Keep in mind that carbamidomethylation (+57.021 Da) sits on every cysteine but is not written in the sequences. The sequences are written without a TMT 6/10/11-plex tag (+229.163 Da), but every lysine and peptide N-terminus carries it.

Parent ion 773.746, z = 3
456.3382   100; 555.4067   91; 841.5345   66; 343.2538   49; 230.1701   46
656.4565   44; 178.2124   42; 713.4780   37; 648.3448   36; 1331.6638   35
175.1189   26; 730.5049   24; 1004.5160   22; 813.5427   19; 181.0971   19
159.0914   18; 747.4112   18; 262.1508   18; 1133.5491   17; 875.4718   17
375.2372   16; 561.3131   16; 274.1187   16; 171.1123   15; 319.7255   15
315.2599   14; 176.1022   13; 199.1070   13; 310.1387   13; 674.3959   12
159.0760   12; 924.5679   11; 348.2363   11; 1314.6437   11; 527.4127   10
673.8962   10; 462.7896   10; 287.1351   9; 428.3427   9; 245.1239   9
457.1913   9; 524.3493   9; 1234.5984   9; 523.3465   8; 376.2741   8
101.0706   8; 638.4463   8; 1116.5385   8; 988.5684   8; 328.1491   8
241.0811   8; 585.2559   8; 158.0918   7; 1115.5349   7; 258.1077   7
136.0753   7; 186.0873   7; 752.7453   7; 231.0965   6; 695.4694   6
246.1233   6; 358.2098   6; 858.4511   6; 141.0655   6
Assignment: LLVTGQM(ox)PTEEQVSWLSR
Assignment confidence: firm
Calculated monoisotopic mass: 2318.2143 Da | Share of listed intensity explained: 83% | Cleavages seen: 17 of 17 | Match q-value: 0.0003 | Source protein: Citrate synthase, mitochondrial (Cs, Q9CZU6) | Protein positions: 122-139 | Precursor neutral mass: 2318.216 Da | Termini: one end was not made by the enzyme
Peak labels: 175.1189 y1+, 262.1508 y2+, 375.2372 y3+, 561.3131 y4+, 648.3448 y5+, 747.4112 y6+, 875.4718 y7+, 1004.5160 y8+, 1133.5491 y9+, 1234.5984 y10+, 1331.6638 y11+, 343.2538 b1+, 456.3382 b2+, 555.4067 b3+, 656.4565 b4+, 713.4780 b5+, 841.5345 b6+, 988.5684 b7+, 158.0918 y1-NH3+, 245.1239 y2-NH3+, 358.2098 y3-NH3+, 858.4511 y7-NH3+, 1116.5385 y9-NH3+, 1314.6437 y11-NH3+, 638.4463 b4-H2O+, 695.4694 b5-H2O+, 924.5679 b7-CH4SO+, 315.2599 a1+, 428.3427 a2+, 527.4127 a3+, 813.5427 a6+, 141.0655 internal-TG-H2O, 159.0760 internal-TG, 171.1123 internal-PT-CO, 181.0971 internal-PT-H2O, 186.0873 internal-GQ, 199.1070 internal-PT, 231.0965 internal-TE, 246.1233 internal-SW-CO, 258.1077 internal-EQ, 274.1187 internal-SW, 287.1351 internal-TGQ, 310.1387 internal-PTE-H2O, 328.1491 internal-PTE, 457.1913 internal-PTEE, 101.0706 Imm-Q, 159.0914 Imm-W, 230.1701 tag ion

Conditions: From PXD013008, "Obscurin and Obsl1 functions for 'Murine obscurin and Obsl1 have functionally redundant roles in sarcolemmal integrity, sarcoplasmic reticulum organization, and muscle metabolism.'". Sample from Mus musculus. Sample conditions: run type: fraction series; material: tibialis anterior muscle. The enzyme used for digestion was trypsin. Fragmentation was carried out by HCD, with LTQ Orbitrap Elite as the instrument.